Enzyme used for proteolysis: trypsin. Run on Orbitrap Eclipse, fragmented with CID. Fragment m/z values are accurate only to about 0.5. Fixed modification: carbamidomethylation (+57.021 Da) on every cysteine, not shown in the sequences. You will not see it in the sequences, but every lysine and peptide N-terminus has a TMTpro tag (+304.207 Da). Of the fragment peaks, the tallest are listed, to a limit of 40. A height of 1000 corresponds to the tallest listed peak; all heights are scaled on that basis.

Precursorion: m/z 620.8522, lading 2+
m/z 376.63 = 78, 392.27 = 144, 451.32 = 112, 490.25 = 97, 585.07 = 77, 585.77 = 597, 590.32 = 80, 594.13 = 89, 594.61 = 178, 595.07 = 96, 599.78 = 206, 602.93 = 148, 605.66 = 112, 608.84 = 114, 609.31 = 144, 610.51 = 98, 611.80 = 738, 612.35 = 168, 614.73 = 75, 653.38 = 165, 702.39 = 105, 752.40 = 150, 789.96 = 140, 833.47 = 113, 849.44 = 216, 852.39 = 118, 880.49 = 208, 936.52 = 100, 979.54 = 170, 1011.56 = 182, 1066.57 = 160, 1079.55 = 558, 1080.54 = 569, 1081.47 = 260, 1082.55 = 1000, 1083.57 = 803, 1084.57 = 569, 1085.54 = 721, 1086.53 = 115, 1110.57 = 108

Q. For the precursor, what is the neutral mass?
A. It comes to 1239.690 Da, via (m/z − 1.00728) × 2.

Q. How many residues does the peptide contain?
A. 9 amino acid residues.

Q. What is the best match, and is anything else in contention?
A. SFGGVQVSR, 99%

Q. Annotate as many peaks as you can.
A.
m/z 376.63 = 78 [unassigned], 392.27 = 144 [b1], 451.32 = 112 [unassigned], 490.25 = 97 [unassigned], 585.07 = 77 [unassigned], 585.77 = 597 [unassigned], 590.32 = 80 [unassigned], 594.13 = 89 [unassigned], 594.61 = 178 [unassigned], 595.07 = 96 [unassigned], 599.78 = 206 [unassigned], 602.93 = 148 [unassigned], 605.66 = 112 [unassigned], 608.84 = 114 [unassigned], 609.31 = 144 [unassigned], 610.51 = 98 [unassigned], 611.80 = 738 [precursor-H2O(2+)], 612.35 = 168 [unassigned], 614.73 = 75 [unassigned], 653.38 = 165 [b4], 702.39 = 105 [y7], 752.40 = 150 [b5], 789.96 = 140 [unassigned], 833.47 = 113 [unassigned], 849.44 = 216 [y8], 852.39 = 118 [unassigned], 880.49 = 208 [b6], 936.52 = 100 [unassigned], 979.54 = 170 [b7], 1011.56 = 182 [unassigned], 1066.57 = 160 [b8], 1079.55 = 558 [unassigned], 1080.54 = 569 [unassigned], 1081.47 = 260 [unassigned], 1082.55 = 1000 [unassigned], 1083.57 = 803 [unassigned], 1084.57 = 569 [unassigned], 1085.54 = 721 [unassigned], 1086.53 = 115 [unassigned], 1110.57 = 108 [unassigned]